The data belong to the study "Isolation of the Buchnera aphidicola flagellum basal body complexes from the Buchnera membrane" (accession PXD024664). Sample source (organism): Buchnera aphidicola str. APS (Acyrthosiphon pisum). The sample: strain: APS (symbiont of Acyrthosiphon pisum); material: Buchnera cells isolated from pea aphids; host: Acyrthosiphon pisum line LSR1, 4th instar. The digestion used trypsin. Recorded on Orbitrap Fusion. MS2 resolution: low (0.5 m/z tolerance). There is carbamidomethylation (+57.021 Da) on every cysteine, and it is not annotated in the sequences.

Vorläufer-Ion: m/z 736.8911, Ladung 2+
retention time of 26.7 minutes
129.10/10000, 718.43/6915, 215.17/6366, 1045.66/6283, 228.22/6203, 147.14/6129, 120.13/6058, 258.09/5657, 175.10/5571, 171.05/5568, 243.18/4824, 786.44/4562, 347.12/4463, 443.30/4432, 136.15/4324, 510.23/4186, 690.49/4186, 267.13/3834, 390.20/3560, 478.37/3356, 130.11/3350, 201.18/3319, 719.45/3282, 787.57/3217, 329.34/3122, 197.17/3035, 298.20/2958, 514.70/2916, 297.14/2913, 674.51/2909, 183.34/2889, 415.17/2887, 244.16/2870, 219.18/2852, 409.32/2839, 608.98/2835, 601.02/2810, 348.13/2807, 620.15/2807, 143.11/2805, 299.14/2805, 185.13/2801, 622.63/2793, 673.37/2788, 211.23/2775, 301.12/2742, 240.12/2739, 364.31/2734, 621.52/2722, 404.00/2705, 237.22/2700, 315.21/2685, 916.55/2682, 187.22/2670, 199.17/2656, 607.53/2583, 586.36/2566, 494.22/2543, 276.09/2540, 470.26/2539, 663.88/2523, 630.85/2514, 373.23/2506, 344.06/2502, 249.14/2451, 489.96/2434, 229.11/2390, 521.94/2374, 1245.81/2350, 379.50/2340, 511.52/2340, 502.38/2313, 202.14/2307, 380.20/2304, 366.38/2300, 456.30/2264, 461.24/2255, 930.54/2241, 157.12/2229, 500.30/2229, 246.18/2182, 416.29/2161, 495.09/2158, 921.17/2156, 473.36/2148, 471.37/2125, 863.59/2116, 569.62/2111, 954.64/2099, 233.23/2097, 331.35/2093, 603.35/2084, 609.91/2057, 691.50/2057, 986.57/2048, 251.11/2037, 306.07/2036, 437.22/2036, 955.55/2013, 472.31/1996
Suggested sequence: INSLEENYHIIK
Confidence: 0.99
Molecular formula: C66H105N17O21; Calculated monoisotopic mass: 1471.7671 Da; Error: +0.4 ppm; Explained intensity: 19%; Bonds covered: 8 of 11; Protein match: Anthranilate phosphoribosyltransferase (trpD, P57367); Residues: 263-274; Measured neutral mass: 1471.768 Da
Ions assigned: 129.10 y1-H2O, 136.15 immonium Y, 147.14 y1, 211.23 b2-NH3, 228.22 b2, 297.14 b3-H2O, 298.20 b3-NH3, 315.21 b3, 373.23 y3, 510.23 y4, 673.37 y5, 916.55 y7, 1045.66 y8, 1245.81 y10